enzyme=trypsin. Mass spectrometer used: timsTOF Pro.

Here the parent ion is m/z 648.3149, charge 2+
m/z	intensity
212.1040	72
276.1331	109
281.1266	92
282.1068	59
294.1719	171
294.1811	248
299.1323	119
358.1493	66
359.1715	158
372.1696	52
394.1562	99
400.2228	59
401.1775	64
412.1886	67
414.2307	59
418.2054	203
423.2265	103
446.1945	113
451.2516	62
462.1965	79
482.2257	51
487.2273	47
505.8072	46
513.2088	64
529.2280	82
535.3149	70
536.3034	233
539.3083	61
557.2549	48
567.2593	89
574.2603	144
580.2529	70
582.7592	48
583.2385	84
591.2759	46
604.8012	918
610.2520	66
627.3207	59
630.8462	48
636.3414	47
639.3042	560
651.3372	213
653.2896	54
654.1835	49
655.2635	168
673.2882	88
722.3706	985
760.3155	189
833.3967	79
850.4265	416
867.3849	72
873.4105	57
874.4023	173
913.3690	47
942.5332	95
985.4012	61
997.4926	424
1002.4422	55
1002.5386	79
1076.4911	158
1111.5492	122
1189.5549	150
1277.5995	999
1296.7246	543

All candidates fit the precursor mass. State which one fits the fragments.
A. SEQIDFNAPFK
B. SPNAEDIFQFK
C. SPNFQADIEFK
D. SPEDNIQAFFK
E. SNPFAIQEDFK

Candidate C. Matched b and y fragment ions: 3 for A, 7 for B, 15 for C, 4 for D and 7 for E.

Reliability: 0.99
What each peak is: 722.3706: y6, 604.8012: y10^2, 639.3042: parent-18^2, 997.4926: y8, 850.4265: y7, 294.1811: y2, 536.3034: y4, 651.3372: y5, 418.2054: a4, 760.3155: b7, 359.1715: internal-PNF, 574.2603: b5, 1111.5492: y9, 299.1323: b3, 446.1945: b4, 276.1331: internal-FQ, 423.2265: y3, 281.1266: b3-18, 673.2882: internal-PNFQAD, 462.1965: internal-FQAD, 833.3967: y7-17, 212.1040: internal-PN, 282.1068: b3-17, 873.4105: b8, 1002.4422: b9, 487.2273: internal-PNFQ